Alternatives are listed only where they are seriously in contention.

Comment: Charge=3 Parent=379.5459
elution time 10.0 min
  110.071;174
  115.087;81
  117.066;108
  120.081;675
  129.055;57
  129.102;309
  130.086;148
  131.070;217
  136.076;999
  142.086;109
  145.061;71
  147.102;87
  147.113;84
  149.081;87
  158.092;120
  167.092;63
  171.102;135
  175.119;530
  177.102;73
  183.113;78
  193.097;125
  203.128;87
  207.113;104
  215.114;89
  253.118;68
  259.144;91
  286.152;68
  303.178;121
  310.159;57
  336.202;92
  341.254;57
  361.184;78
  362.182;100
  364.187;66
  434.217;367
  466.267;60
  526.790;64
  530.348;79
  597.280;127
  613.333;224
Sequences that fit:
- KLVQAYMQR, probability 99%
Modifications: none | Backbone bonds with an ion: 5 of 8 | Protein: Vitellogenin-1 (Yp1, P02843) | Organism: Drosophila melanogaster | Order not fixed by the main ion series: K1-V3, Q4-A5
Peaks accounted for:
ion	m/z
y1	175.119
y2	303.178
y3	434.217
y4	597.280
b3	341.254
y1-NH3	158.092
y2-NH3	286.152
imm Y	136.076

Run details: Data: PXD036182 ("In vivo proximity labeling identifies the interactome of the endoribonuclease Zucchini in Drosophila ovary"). Source organism: Drosophila melanogaster. The proteins underwent trypsin digestion. For these measurements the instrument was Orbitrap Eclipse and fragmentation was done by HCD.